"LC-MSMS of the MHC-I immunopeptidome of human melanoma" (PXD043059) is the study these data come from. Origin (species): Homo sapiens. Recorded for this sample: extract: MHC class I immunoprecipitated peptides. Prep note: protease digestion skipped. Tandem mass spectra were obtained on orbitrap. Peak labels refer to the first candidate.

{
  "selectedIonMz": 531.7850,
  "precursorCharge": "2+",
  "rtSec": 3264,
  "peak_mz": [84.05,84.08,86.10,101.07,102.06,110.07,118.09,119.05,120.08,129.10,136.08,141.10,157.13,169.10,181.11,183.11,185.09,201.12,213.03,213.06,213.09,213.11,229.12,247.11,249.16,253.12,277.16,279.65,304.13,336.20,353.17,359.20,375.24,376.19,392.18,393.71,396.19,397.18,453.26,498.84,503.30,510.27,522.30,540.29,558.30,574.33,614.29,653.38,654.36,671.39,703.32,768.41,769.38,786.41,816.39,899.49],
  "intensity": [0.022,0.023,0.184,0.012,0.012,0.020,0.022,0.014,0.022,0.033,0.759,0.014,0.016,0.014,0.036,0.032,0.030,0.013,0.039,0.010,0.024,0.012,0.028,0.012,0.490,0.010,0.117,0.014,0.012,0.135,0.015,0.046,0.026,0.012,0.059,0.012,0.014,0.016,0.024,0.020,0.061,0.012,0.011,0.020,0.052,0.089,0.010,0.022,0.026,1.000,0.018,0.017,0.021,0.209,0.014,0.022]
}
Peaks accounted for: 375.24 [y3], 503.30 [y4], 574.33 [y5], 671.39 [y6], 336.20 [y6²⁺], 786.41 [y7], 393.71 [y7²⁺], 899.49 [y8], 277.16 [b2], 392.18 [b3], 201.12 [y2-H2O], 653.38 [y6-H2O], 654.36 [y6-NH3], 768.41 [y7-H2O], 769.38 [y7-NH3], 249.16 [a2], 141.10 [int. PA-CO], 169.10 [int. PA], 185.09 [int. DP-CO], 213.09 [int. DP], 229.12 [int. LD], 453.26 [int. PAQR], 540.29 [int. PAQRS], 84.05 [imm(Q-NH3)], 86.10 [imm(L/I)], 101.07 [imm(Q)], 136.08 [imm(Y)]
Possible identities:
* YLDPAQRSL (confidence 0.99)
Modified residues: none
Elemental formula: C47H75N13O15
Monoisotopic mass: 1061.5506 Da
Matched intensity: 86%
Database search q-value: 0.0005
From protein: Zinc finger protein 189 (ZNF189, O75820)
Position in protein: 30-38
Species: Homo sapiens
Observed mass: 1061.555 Da
Order taken from the database: R7-L9